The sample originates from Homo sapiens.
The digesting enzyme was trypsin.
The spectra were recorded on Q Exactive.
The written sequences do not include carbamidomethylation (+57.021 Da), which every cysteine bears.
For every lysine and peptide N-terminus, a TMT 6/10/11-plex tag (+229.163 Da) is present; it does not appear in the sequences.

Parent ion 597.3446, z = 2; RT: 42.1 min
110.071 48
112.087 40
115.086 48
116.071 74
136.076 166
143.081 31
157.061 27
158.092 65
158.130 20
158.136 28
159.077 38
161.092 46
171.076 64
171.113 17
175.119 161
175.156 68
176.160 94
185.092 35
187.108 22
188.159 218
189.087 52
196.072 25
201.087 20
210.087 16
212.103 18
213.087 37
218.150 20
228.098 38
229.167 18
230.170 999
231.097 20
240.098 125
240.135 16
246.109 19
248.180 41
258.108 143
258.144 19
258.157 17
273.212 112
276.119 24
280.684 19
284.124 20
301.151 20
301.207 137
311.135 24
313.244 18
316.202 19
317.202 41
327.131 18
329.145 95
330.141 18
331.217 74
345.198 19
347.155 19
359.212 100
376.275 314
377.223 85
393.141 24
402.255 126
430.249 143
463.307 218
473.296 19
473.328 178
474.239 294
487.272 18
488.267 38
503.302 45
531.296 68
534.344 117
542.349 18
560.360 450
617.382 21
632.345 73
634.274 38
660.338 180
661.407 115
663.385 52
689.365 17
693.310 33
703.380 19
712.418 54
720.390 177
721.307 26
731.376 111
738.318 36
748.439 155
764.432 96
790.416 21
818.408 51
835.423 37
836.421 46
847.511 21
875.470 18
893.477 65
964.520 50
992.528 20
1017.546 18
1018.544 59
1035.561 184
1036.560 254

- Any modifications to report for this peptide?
  No.

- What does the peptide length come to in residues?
  The peptide has 7 residues.

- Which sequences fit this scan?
  AETEASK - near certain, 99%

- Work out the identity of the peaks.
  230.170 -> whole tag, 273.212 -> a1, 301.207 -> b1, 376.275 -> y1, 402.255 -> a2, 430.249 -> b2, 463.307 -> y2, 503.302 -> a3, 531.296 -> b3, 534.344 -> y3, 632.345 -> a4, 660.338 -> b4, 663.385 -> y4, 703.380 -> a5, 731.376 -> b5, 764.432 -> y5, 790.416 -> a6, 818.408 -> b6, 875.470 -> y6-18, 893.477 -> y6